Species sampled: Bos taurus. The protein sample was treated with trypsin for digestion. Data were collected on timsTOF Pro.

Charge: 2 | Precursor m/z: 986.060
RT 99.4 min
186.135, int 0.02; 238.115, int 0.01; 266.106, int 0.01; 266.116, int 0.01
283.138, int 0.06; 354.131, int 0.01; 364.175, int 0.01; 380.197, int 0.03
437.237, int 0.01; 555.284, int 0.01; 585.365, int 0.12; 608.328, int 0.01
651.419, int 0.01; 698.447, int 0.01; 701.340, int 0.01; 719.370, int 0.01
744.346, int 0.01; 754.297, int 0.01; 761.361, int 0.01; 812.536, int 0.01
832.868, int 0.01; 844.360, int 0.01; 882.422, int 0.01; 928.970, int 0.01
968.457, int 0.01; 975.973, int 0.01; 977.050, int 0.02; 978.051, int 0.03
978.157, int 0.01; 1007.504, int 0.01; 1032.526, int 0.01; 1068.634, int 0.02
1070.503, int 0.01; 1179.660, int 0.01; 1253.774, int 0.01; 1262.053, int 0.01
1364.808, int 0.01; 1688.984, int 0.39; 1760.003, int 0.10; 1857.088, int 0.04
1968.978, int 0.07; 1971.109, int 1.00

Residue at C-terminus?
It is arginine (R).

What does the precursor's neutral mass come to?
The neutral mass is 1970.105 Da, from (m/z − 1.00728) × 2.

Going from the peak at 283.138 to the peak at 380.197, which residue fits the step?
Gap: 97.059 | Match: proline (P) | Residue mass: 97.053

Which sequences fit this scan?
NPAPPLEAIEQILPTLVR
Confidence: almost certain, 99%
Alternatives: none

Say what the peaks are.
parent	1971.109
y15	1688.984
y5	585.365
y16	1760.003
b3	283.138
y17	1857.088
b4	380.197
parent-H2O++	977.050
y9	1068.634
b3-NH3	266.116
b7	719.370
int. PPLE	437.237
y6	698.447
b10	1032.526

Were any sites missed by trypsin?
No, none.

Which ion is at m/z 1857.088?
The peak at m/z 1857.088 is y17: the last 17 residues (PAPPLEAIEQILPTLVR), charge 1+.

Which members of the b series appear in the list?
b3, b4, b7 and b10.